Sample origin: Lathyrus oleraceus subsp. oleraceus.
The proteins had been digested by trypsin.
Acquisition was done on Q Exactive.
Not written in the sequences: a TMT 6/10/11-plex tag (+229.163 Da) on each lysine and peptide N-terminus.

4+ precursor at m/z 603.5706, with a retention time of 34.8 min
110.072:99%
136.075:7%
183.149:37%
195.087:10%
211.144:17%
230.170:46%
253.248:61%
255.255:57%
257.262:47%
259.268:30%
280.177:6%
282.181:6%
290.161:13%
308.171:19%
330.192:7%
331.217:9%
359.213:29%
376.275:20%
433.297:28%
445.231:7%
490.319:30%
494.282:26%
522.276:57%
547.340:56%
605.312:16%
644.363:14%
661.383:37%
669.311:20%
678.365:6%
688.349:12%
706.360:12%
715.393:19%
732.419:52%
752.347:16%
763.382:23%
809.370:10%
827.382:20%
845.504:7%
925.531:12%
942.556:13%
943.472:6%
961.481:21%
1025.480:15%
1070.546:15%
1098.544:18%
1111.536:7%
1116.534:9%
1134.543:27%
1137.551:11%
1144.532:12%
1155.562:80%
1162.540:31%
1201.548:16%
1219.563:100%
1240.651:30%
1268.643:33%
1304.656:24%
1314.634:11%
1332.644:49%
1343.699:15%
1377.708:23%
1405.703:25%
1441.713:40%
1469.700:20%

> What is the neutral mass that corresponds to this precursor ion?
Applying (m/z − 1.00728) × 4 yields 2410.253 Da.

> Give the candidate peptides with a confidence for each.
{"EYM[+15.9949]TGPTHGIHPLANGGGK": "99%"}

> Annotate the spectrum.
110.072 = imm H; 136.075 = imm Y; 183.149 = internal-PL-CO; 195.087 = internal-HG; 211.144 = internal-PL; 230.170 = whole tag; 282.181 = internal-PLA; 308.171 = internal-HGI; 331.217 = a1; 359.213 = b1; 376.275 = y1; 433.297 = y2; 445.231 = internal-HGIH; 490.319 = y3; 494.282 = a2; 522.276 = b2; 547.340 = y4; 605.312 = b3-CH4SO; 644.363 = y5-NH3; 661.383 = y5; 669.311 = b3; 706.360 = b4-CH4SO; 715.393 = y6-NH3; 732.419 = y6; 752.347 = b4-H2O; 763.382 = b5-CH4SO; 809.370 = b5-H2O; 827.382 = b5; 845.504 = y7; 925.531 = y8-NH3; 942.556 = y8; 961.481 = b16++; 1025.480 = b7; 1098.544 = b8-CH4SO; 1134.543 = a8; 1144.532 = b8-H2O; 1155.562 = b9-CH4SO; 1162.540 = b8; 1201.548 = b9-H2O; 1219.563 = b9; 1268.643 = b10-CH4SO; 1304.656 = a10; 1314.634 = b10-H2O; 1332.644 = b10; 1405.703 = b11-CH4SO; 1441.713 = a11; 1469.700 = b11

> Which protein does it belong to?
Oil body-associated protein 1A (KIW84_052913, A0A9D4WRN6, Pisum sativum), residues 196 to 214.

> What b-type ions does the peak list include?
b1, b2, b3, b5, b7, b8, b9, b10, b11 and b16.

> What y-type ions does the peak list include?
y1, y2, y3, y4, y5, y6, y7 and y8.

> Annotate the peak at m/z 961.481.
What appears at m/z 961.481 is b16++, namely the first 16 residues (EYMTGPTHGIHPLANG), charge 2+.